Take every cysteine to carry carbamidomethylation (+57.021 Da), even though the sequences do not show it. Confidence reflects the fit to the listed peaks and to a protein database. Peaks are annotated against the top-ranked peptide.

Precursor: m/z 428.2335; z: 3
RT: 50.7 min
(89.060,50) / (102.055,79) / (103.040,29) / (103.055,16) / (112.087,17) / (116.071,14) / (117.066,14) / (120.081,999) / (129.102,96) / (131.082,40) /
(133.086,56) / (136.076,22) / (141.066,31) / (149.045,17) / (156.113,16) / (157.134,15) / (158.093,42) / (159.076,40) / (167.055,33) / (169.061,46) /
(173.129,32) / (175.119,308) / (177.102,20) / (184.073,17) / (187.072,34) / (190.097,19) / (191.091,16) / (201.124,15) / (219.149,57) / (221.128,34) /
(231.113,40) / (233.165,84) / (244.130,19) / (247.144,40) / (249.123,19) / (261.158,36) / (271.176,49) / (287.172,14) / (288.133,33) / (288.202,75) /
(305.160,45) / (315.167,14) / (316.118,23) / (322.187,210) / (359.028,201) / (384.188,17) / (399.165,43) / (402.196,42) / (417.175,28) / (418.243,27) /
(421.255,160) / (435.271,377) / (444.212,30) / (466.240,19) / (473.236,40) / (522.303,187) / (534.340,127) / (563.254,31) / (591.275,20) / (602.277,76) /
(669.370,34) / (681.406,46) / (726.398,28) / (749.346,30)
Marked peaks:
| m/z | ion |
|---|---|
| 175.119 | y(1) |
| 288.202 | y(2) |
| 435.271 | y(3) |
| 534.340 | y(4) |
| 681.406 | y(5) |
| 159.076 | b(2) |
| 287.172 | b(3) |
| 402.196 | b(4) |
| 473.236 | b(5) |
| 602.277 | b(6) |
| 749.346 | b(7) |
| 158.093 | y(1)-NH3 |
| 271.176 | y(2)-NH3 |
| 418.243 | y(3)-NH3 |
| 141.066 | b(2)-H2O |
| 384.188 | b(4)-H2O |
| 131.082 | a(2) |
| 187.072 | DA internal |
| 219.149 | FV-CO internal |
| 233.165 | FI-CO internal |
| 244.130 | KD internal |
| 247.144 | FV internal |
| 261.158 | FI internal |
| 315.167 | AKD internal |
| 444.212 | KDAE internal |
| 102.055 | imm E |
| 112.087 | imm R-NH3 |
| 120.081 | imm F |
Suggested sequence: SAKDAEFVFIR (confidence 0.90)
Chemical formula: C59H91N15O17 | Calculated mass: 1281.6717 Da | Precursor mass error: +5.4 ppm | Cleavages seen: 9 of 10 | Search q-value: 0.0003 | Precursor neutral mass: 1281.679 Da | Stretches of unproven order: S1-A2

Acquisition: Proteolytic enzyme: trypsin. Instrument and fragmentation method: Q Exactive, HCD.